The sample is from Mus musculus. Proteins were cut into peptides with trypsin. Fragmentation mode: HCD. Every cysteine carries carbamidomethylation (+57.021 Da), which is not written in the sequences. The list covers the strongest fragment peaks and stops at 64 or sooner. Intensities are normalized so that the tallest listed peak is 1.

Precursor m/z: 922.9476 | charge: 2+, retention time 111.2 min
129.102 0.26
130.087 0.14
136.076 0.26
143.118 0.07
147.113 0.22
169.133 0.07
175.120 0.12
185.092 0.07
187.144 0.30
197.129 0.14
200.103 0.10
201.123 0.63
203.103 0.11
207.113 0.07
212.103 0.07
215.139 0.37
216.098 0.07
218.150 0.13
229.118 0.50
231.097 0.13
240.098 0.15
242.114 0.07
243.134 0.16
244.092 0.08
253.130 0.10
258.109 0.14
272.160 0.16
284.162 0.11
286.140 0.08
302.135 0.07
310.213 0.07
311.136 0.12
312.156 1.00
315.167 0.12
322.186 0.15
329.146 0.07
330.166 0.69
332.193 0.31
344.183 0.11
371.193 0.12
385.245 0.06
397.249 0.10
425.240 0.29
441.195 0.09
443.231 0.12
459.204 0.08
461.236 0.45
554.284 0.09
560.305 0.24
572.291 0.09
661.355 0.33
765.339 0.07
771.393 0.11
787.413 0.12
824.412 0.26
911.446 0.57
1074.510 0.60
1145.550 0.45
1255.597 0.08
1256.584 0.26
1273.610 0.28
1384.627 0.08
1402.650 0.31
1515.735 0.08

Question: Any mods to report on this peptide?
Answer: No.

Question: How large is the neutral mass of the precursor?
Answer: The expression (m/z − 1.00728) × 2 evaluates to 1843.881 Da.

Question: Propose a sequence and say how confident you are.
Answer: DLTLEQAYSYTVENAK [near certain]

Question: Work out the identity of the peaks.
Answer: y1-H2O 129.10 | y1-NH3 130.09 | immonium Y 136.08 | y1 147.11 | int(LT-CO) 187.14 | int(LT-H2O) 197.13 | int(QA) 200.10 | a2 201.12 | int(LT) 215.14 | int(EN-CO) 216.10 | y2 218.15 | b2 229.12 | int(EQ-H2O) 240.10 | int(LE) 243.13 | int(EN) 244.09 | int(EQ) 258.11 | int(EQA-H2O) 311.14 | b3-H2O 312.16 | y3-NH3 315.17 | int(EQA) 329.15 | b3 330.17 | y3 332.19 | int(TLE) 344.18 | int(LEQ) 371.19 | b4-H2O 425.24 | y4 461.24 | b5-H2O 554.28 | y5 560.31 | b5 572.29 | y6 661.36 | b7 771.39 | y7 824.41 | y8 911.45 | y9 1074.51 | y10 1145.55 | y11-H2O 1255.60 | y11-NH3 1256.58 | y11 1273.61 | y12 1402.65 | y13 1515.74

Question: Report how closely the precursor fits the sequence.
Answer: From the calculated m/z, 922.9493, an error of -1.8 ppm follows.